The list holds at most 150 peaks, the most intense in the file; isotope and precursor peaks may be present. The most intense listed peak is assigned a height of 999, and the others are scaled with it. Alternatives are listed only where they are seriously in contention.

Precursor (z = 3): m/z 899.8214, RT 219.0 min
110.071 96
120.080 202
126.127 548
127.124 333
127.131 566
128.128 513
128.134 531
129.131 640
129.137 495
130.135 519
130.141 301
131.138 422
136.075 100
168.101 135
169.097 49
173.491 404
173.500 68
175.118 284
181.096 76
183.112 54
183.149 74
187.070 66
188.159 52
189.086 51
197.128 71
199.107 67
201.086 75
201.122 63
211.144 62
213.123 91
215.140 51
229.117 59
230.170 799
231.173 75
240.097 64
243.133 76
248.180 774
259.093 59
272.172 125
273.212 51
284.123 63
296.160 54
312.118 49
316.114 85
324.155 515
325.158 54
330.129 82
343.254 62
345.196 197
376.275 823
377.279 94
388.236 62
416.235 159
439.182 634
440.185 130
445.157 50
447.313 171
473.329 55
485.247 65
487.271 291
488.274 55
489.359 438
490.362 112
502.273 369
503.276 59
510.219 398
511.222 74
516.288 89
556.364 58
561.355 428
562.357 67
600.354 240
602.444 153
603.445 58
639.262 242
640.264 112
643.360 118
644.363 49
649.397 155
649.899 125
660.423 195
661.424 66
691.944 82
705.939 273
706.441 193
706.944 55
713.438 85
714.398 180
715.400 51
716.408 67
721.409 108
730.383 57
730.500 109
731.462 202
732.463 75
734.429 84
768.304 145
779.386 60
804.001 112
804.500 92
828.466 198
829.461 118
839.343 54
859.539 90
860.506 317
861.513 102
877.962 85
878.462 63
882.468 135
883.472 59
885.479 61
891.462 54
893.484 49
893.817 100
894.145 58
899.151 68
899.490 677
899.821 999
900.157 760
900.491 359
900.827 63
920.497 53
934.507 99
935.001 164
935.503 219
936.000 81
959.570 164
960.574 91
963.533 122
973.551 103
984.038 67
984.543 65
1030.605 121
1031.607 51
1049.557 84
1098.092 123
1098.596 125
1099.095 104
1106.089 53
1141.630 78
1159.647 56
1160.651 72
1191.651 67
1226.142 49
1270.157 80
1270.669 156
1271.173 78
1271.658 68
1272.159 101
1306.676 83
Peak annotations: 376.275 y1 | 489.359 y2 | 602.444 y3 | 730.500 y4 | 859.539 y5 | 721.409 b4 | 963.533 b6 | 1191.651 b8 | 1306.676 b9 | 973.551 y6-NH3 | 189.086 a2 | 893.817 parent-H2O+++ | 899.821 parent+++ | 120.080 imm F | 230.170 whole tag | 126.127 reporter | 127.124 reporter | 127.131 reporter | 128.128 reporter | 128.134 reporter | 129.131 reporter | 129.137 reporter | 130.135 reporter | 130.141 reporter | 131.138 reporter | 231.173 whole tag 13C | 377.279 y1 13C | 490.362 y2 13C | 603.445 y3 13C | 894.145 parent-H2O+++ 13C | 900.157 parent+++ 13C | 900.491 parent+++ 13C2 | 900.827 parent+++ 13C3
Suggested sequence: SEFK[TMT6plex]LELDDVTSNMEQIIK[TMT6plex], probability 99%
Monoisotopic mass: 2696.4348 Da; Precursor error: +2.8 ppm; Explained intensity: 42%; Backbone bonds with an ion: 9 of 18; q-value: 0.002; Precursor neutral mass: 2696.442 Da

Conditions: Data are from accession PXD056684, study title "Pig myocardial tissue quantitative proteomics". The biological source of the sample is Sus scrofa domesticus. Sample conditions: strain: Large White; material: myocardial tissue. Peptides were produced with trypsin as the protease. Acquisition: HCD on Orbitrap Fusion.